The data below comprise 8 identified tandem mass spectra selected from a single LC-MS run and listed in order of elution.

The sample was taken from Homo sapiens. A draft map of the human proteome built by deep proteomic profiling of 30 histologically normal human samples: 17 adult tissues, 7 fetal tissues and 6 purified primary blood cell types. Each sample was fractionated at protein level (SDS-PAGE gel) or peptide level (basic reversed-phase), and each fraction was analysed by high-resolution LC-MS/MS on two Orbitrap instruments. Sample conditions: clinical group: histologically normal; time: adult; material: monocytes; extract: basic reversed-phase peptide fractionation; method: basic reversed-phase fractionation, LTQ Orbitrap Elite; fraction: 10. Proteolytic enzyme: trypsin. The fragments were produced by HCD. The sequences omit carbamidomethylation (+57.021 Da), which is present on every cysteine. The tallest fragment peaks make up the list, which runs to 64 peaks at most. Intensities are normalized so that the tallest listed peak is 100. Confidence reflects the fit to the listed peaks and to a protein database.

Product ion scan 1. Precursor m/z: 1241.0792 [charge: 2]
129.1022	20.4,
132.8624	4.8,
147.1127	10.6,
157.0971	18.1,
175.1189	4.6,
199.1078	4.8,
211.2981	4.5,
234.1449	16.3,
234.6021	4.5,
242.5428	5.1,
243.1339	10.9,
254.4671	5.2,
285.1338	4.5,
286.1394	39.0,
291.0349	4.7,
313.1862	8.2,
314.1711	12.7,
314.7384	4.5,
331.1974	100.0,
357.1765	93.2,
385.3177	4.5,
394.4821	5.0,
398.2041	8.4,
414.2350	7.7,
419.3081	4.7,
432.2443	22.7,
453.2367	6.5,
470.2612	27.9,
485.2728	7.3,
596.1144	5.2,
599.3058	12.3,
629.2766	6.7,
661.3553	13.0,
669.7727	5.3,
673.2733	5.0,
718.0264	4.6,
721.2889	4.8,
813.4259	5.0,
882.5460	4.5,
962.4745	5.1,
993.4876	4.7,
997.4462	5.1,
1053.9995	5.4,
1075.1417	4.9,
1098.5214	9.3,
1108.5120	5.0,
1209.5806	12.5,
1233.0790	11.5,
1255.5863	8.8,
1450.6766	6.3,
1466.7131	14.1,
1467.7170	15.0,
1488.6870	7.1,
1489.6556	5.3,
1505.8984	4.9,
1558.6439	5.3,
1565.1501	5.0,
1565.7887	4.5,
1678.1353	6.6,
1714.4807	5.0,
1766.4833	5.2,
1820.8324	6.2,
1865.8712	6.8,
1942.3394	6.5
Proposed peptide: (carb)-LEAIEDDSVKETDSSSASAATPSK
Confidence in the match: secure
Modified residues: carbamylation on the N-terminus
Elemental formula: C100H165N27O46
Residues whose order the peaks leave open: D6-S8, K10-E11, S14-A17, S18-A20
Annotated peaks:
ion	m/z
y1	147.1127
y2	234.1449
y3	331.1974
y4	432.2443
y7	661.3553
y11	993.4876
y12	1108.5120
y13	1209.5806
y15	1466.7131
y16	1565.7887
y22 2+	1098.5214
b1	157.0971
b2	286.1394
b3	357.1765
b4	470.2612
b5	599.3058
b13	1488.6870
b17	1820.8324
y3-H2O	313.1862
y3-NH3	314.1711
y4-H2O	414.2350
y5-H2O	485.2728
y21-H2O 2+	1053.9995
b9-H2O	997.4462
b11-NH3	1255.5863
a1	129.1022
internal-TP	199.1078
internal-IE	243.1339
y15 M+1	1467.7170

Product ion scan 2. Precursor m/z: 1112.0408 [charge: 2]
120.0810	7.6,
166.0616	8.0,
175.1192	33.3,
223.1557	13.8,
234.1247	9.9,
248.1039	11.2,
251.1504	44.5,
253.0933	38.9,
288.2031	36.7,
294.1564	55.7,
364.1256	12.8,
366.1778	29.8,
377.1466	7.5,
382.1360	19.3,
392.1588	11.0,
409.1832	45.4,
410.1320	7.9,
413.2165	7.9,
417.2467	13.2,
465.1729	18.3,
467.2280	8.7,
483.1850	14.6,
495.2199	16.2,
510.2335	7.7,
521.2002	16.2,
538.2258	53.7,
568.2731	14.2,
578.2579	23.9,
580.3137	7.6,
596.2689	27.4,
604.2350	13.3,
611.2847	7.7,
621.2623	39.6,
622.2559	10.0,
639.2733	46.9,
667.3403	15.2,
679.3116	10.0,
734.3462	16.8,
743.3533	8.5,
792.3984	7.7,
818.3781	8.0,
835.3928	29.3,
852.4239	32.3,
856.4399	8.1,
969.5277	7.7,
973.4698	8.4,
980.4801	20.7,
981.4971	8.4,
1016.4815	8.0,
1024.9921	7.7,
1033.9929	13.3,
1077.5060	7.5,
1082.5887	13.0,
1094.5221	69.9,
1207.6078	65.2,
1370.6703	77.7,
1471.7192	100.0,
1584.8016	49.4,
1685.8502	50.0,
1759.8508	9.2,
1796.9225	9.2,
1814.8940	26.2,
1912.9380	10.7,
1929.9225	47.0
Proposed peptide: (carb)-LHDETLTYLNQGQSYEIR
Confidence in the match: secure
Modified residues: carbamylation on the N-terminus
Elemental formula: C96H147N27O34
Residues whose order the peaks leave open: G12-Q13
Annotated peaks:
ion	m/z
y1	175.1192
y2	288.2031
y3	417.2467
y4	580.3137
y5	667.3403
y7	852.4239
y8	980.4801
y9	1094.5221
y10	1207.6078
y11	1370.6703
y12	1471.7192
y13	1584.8016
y14	1685.8502
y15	1814.8940
y16	1929.9225
y17 2+	1033.9929
b2	294.1564
b3	409.1832
b4	538.2258
b5	639.2733
b17 2+	1024.9921
y9-NH3	1077.5060
b5-H2O	621.2623
b6-H2O	734.3462
b7-H2O	835.3928
a4	510.2335
internal-HD	253.0933
internal-HDE-H2O	364.1256
internal-HDE	382.1360
internal-LNQG	413.2165
internal-HDET	483.1850

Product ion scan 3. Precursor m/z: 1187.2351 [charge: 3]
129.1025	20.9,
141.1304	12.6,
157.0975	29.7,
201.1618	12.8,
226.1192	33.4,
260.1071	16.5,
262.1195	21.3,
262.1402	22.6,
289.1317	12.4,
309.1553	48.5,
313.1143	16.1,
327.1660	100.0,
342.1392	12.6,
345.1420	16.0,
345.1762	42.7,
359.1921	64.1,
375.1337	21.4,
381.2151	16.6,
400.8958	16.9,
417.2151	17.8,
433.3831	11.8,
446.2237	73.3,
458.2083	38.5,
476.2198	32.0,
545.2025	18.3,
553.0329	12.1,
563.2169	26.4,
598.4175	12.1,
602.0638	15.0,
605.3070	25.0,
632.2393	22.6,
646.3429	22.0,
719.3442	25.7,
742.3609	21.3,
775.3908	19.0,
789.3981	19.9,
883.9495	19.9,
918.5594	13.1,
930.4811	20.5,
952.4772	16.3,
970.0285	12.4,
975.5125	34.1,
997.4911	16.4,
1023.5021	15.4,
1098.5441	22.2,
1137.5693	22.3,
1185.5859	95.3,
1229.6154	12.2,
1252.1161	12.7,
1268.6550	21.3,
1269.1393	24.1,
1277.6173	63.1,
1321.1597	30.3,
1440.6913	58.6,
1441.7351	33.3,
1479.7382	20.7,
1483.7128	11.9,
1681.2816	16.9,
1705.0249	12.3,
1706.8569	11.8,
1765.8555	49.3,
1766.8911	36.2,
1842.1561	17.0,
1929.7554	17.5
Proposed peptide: (carb)-LSTMQDSLSPSPPVSSHPLDGDGHVSLETVSPDK
Confidence in the match: probable
Modified residues: carbamylation on the N-terminus
Elemental formula: C150H239N41O57S
Residues whose order the peaks leave open: S2-T3, Q5-L8, P10-S11, P12-V14, S15-H17, P18-D20, G21-D22, G23-V25, S26-L27, T29-V30, D33-K34
Annotated peaks:
ion	m/z
y2	262.1402
y3	359.1921
y4	446.2237
y6	646.3429
y7	775.3908
y9	975.5125
y12	1268.6550
y14	1440.6913
y17	1765.8555
y23 2+	1185.5859
y25 2+	1277.6173
y26 2+	1321.1597
b1	157.0975
b3	345.1762
b4	476.2198
b14	1483.7128
b2-H2O	226.1192
b3-H2O	327.1660
b4-H2O	458.2083
a1	129.1025
internal-MQ	260.1071
internal-MQD	375.1337
internal-SPPV	381.2151
internal-PPVSSH	605.3070

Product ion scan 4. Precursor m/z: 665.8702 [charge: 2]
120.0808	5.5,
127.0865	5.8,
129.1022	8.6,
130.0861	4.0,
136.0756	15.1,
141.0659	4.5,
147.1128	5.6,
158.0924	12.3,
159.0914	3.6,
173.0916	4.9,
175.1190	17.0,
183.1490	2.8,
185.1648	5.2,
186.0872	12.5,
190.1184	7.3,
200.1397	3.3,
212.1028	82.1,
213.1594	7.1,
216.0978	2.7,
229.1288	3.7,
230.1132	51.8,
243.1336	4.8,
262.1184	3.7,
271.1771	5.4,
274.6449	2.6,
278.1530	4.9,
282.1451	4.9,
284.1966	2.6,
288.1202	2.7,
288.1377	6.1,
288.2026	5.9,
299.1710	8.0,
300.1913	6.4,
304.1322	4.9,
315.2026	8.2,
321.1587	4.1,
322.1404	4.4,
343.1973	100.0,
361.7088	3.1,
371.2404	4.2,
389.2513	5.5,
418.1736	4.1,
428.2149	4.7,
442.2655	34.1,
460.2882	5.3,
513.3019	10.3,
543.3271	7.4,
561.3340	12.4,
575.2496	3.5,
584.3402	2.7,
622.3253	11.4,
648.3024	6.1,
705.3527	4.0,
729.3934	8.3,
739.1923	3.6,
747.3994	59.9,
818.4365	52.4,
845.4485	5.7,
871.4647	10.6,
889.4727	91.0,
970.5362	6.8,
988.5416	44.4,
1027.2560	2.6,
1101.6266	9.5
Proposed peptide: (carb)-SVLVAAGETATLR
Confidence in the match: secure
Modified residues: carbamylation on the N-terminus
Elemental formula: C56H99N17O20
Residues whose order the peaks leave open: S1-V2, G7-E8
Annotated peaks:
ion	m/z
y1	175.1190
y2	288.2026
y3	389.2513
y4	460.2882
y5	561.3340
y7	747.3994
y8	818.4365
y9	889.4727
y10	988.5416
y11	1101.6266
b2	230.1132
b3	343.1973
b4	442.2655
b5	513.3019
b6	584.3402
y1-NH3	158.0924
y2-NH3	271.1771
y3-H2O	371.2404
y5-H2O	543.3271
y7-H2O	729.3934
y10-H2O	970.5362
b2-H2O	212.1028
a3	315.2026
internal-TA	173.0916
internal-VL-CO	185.1648
internal-VL	213.1594
internal-LVA	284.1966
internal-GET	288.1202
internal-VAAG	299.1710

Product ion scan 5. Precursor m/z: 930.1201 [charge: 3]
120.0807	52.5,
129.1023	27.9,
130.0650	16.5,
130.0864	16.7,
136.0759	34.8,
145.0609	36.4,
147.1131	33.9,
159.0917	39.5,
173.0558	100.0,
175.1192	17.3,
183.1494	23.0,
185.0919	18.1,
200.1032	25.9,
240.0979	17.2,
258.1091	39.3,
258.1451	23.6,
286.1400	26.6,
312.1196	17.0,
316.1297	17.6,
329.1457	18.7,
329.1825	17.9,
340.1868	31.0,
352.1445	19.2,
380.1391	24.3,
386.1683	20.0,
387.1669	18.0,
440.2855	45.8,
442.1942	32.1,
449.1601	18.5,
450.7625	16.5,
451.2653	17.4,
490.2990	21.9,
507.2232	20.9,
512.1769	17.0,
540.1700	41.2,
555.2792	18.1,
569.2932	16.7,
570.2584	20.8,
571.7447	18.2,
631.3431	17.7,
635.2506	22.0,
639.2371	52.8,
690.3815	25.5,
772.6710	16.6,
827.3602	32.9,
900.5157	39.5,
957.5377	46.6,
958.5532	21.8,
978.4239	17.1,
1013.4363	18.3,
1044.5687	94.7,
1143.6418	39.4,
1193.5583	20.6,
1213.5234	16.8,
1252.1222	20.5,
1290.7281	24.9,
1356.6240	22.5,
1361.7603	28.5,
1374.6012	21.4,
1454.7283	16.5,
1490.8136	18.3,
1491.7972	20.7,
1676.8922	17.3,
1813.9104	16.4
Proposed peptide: (carb)-ELPSEQQEQWEAFVSGPLAETNKK
Confidence in the match: secure
Modified residues: carbamylation on the N-terminus
Elemental formula: C122H186N32O43
Residues whose order the peaks leave open: P3-Q9, W10-E11, P17-L18, A19-E20, T21-K23
Annotated peaks:
ion	m/z
y1	147.1131
y4	490.2990
y6	690.3815
y8	900.5157
y8 2+	450.7625
y9	957.5377
y10	1044.5687
y11	1143.6418
y12	1290.7281
y13	1361.7603
y15	1676.8922
y22 2+	1252.1222
b1	173.0558
b2	286.1400
y1-H2O	129.1023
y1-NH3	130.0864
a1	145.0609
a2	258.1451
internal-PS	185.0919
internal-EQ-H2O	240.0979
internal-EQ	258.1091
internal-WE	316.1297
internal-EQQ	386.1683
internal-WEA	387.1669
internal-PSEQ	442.1942
Imm-F	120.0807
Imm-W	159.0917
y8 2+ M+1	451.2653

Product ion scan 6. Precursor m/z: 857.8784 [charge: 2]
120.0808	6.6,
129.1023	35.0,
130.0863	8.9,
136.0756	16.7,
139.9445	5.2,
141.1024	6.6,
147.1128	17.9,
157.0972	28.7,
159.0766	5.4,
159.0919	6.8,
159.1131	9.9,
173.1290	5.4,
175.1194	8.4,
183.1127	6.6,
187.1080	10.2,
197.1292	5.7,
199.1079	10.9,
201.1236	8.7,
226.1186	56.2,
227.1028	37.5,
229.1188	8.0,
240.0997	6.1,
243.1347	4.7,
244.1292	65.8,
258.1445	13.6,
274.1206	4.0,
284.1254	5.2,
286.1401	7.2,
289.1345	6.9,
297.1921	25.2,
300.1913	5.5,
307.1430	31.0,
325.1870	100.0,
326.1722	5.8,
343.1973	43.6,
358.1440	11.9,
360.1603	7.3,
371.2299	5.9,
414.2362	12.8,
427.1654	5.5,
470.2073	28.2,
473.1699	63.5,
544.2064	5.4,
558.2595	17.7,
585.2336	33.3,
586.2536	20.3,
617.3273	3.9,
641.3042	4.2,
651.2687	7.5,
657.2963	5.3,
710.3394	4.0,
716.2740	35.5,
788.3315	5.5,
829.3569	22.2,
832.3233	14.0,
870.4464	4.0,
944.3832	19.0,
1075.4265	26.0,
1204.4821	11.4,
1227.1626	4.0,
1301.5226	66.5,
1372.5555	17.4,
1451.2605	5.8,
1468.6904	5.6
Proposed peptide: (carb)-LSVAPEMDIMDYCK
Confidence in the match: secure
Modified residues: carbamylation on the N-terminus
Elemental formula: C72H115N17O25S3
Residues whose order the peaks leave open: P5-E6
Annotated peaks:
ion	m/z
y1	147.1128
y2	307.1430
y3	470.2073
y4	585.2336
y5	716.2740
y6	829.3569
y7	944.3832
y8	1075.4265
y10	1301.5226
y10 2+	651.2687
y11	1372.5555
b1	157.0972
b2	244.1292
b3	343.1973
b4	414.2362
y1-NH3	130.0863
y2-H2O	289.1345
b2-H2O	226.1186
b3-H2O	325.1870
a1	129.1023
internal-SV-CO	159.1131
internal-SV	187.1080
internal-PE-CO	199.1079
internal-DI-CO	201.1236
internal-PE	227.1028
internal-DI	229.1188
internal-SVA	258.1445
internal-PEM	358.1440
internal-MDI	360.1603
internal-PEMD	473.1699
internal-PEMDI	586.2536
Imm-Y	136.0756

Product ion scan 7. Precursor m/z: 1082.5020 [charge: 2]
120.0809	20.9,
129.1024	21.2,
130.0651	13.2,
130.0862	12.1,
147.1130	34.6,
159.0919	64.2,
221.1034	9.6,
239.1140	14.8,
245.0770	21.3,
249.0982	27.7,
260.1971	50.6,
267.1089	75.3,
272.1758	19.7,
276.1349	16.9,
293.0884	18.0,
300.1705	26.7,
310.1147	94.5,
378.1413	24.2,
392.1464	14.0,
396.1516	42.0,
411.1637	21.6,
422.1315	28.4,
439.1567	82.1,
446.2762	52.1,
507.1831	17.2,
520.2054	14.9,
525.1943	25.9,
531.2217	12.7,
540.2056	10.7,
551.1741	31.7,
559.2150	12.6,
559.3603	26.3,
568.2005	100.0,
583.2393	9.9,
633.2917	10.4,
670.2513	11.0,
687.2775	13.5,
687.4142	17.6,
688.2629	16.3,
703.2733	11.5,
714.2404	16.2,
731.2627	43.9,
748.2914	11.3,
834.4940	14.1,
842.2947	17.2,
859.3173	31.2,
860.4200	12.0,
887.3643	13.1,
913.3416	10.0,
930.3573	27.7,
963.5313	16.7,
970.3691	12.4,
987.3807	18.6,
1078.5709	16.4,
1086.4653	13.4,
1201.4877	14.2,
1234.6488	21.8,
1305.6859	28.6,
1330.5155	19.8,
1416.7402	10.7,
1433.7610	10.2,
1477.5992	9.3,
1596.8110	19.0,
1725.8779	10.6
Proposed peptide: (carb)-EHEEYQAGVDEFQLWLK
Confidence in the match: secure
Modified residues: carbamylation on the N-terminus
Elemental formula: C98H138N24O32
Residues whose order the peaks leave open: E1-H2
Annotated peaks:
ion	m/z
y1	147.1130
y2	260.1971
y3	446.2762
y4	559.3603
y5	687.4142
y6	834.4940
y7	963.5313
y8	1078.5709
y10	1234.6488
y11	1305.6859
y12	1433.7610
y13	1596.8110
b2	310.1147
b3	439.1567
b4	568.2005
b5	731.2627
b6	859.3173
b7	930.3573
b8	987.3807
b9	1086.4653
b10	1201.4877
b11	1330.5155
b12	1477.5992
y1-H2O	129.1024
y1-NH3	130.0862
b6-NH3	842.2947
b7-NH3	913.3416
b8-NH3	970.3691
a3	411.1637
a4	540.2056
a5	703.2733
internal-HE-CO	239.1140
internal-DE	245.0770
internal-HE-H2O	249.0982
internal-HE	267.1089
internal-LW-CO	272.1758
internal-FQ	276.1349
internal-LW	300.1705
internal-HEE-H2O	378.1413
internal-DEF	392.1464
internal-HEE	396.1516
internal-DEFQ	520.2054
internal-HEEY	559.2150
Imm-F	120.0809
Imm-W	159.0919

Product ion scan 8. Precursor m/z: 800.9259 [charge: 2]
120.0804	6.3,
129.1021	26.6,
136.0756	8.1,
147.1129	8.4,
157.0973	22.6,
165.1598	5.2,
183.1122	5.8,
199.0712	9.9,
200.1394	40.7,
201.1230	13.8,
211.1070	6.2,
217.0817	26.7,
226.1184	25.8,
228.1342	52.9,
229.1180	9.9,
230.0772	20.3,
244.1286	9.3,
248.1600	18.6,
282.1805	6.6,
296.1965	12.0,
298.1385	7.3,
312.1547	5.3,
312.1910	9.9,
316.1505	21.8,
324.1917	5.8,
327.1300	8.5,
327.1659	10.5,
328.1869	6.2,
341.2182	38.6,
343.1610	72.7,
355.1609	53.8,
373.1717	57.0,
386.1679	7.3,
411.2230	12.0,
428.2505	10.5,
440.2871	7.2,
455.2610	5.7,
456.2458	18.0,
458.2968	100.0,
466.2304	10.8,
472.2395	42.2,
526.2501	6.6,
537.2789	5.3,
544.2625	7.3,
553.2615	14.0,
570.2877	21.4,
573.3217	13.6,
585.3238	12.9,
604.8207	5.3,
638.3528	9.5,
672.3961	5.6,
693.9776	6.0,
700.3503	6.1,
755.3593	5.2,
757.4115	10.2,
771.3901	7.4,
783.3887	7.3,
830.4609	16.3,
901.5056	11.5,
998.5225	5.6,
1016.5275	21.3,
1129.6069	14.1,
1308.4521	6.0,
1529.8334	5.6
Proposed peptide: (carb)-ISEVLDAGTVDPLTK
Confidence in the match: secure
Modified residues: carbamylation on the N-terminus
Elemental formula: C69H117N17O26
Residues whose order the peaks leave open: G8-T9, P12-L13
Annotated peaks:
ion	m/z
y1	147.1129
y2	248.1600
y4	458.2968
y5	573.3217
y6	672.3961
y8	830.4609
y9	901.5056
y10	1016.5275
y11	1129.6069
b1	157.0973
b2	244.1286
b3	373.1717
b4	472.2395
b5	585.3238
b6	700.3503
b7	771.3901
y4-H2O	440.2871
y10-H2O	998.5225
b2-H2O	226.1184
b3-H2O	355.1609
a1	129.1021
internal-TV-H2O	183.1122
internal-SE-H2O	199.0712
internal-TV	201.1230
internal-EV-H2O	211.1070
internal-SE	217.0817
internal-EV	229.1180
internal-SEV-H2O	298.1385
internal-VDP	312.1547
internal-PLT	312.1910
internal-SEV	316.1505
internal-VLD	328.1869